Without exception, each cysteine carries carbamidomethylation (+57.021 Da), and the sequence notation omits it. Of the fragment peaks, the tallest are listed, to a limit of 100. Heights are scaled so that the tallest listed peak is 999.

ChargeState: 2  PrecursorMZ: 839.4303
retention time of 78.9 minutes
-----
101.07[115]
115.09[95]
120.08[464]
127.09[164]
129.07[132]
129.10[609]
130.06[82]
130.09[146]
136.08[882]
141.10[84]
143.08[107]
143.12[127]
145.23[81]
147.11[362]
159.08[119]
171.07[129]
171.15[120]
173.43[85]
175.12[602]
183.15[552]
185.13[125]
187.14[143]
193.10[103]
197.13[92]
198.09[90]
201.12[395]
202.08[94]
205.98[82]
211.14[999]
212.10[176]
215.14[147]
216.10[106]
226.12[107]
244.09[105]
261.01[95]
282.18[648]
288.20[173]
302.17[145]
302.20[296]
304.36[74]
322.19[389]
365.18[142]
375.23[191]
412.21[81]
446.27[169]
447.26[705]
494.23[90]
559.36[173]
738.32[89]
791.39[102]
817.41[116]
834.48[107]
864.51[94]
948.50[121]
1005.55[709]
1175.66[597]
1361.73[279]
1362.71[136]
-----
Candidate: GASTGEGLGNQFLASIR
Conf.: near certain
Mods: none | Formula: C71H116N22O25 | Intensity explained: 30% | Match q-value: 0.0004 | From protein: Obg-like ATPase homolog (PTTT1_LOCUS25621, A0A8J9T6V9) | Measured neutral mass: 1676.846 Da | Order not shown by the fragments: G1-A2, G5-E6, G7-L8, G9-N10, Q11-F12
Explained peaks: 101.07 is a2; 120.08 is imm(F); 129.07 is b2; 175.12 is y1; 198.09 is b3-H2O; 216.10 is b3; 244.09 is GEG internal; 288.20 is y2; 375.23 is y3; 446.27 is y4; 559.36 is y5; 834.48 is y7; 1005.55 is y9; 1175.66 is y11; 1361.73 is y13

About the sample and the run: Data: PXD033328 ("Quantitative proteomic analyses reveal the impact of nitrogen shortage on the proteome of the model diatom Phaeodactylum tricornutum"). Organism(s): Phaeodactylum tricornutum. Conditions of this sample: strain: Pt1 CCMP2561; material: cells; time: 7 days. The protein sample was treated with trypsin for digestion. Instrument: Q Exactive HF (fragmentation by HCD).